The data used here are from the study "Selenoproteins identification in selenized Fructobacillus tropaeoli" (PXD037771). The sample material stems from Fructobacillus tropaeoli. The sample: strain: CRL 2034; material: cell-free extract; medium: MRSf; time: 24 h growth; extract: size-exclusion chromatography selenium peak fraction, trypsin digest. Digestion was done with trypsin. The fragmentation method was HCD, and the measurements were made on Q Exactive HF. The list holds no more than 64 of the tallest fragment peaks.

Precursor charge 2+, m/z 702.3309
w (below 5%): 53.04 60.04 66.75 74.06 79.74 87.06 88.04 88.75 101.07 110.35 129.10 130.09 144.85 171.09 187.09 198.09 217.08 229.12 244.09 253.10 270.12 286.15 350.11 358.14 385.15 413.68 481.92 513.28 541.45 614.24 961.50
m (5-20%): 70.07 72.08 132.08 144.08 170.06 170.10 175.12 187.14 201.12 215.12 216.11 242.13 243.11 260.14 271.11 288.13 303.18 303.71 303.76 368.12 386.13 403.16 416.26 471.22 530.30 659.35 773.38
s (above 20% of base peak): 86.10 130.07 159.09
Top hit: WTDLDNENLQR
Match confidence: almost certain
PTMs: none
Elemental formula: C59H90N18O22
Theoretical neutral mass: 1402.6477 Da
Explained intensity: 55%
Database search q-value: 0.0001
Neutral mass: 1402.647 Da
Residues whose order the peaks leave open: W1-T2, L4-D5
Peak assignments:
ion	m/z
immonium T	74.06
immonium L/I	86.10
immonium N	87.06
immonium D	88.04
immonium Q	101.07
immonium W	159.09
y1	175.12
int DL-CO	201.12
int TD	217.08
int DL	229.12
int NE	244.09
a2	260.14
b2-H2O	270.12
y2-NH3	286.15
b2	288.13
y2	303.18
b3-H2O	385.15
b3	403.16
y3	416.26
int NENL	471.22
y4-NH3	513.28
y4	530.30
y5	659.35
y6	773.38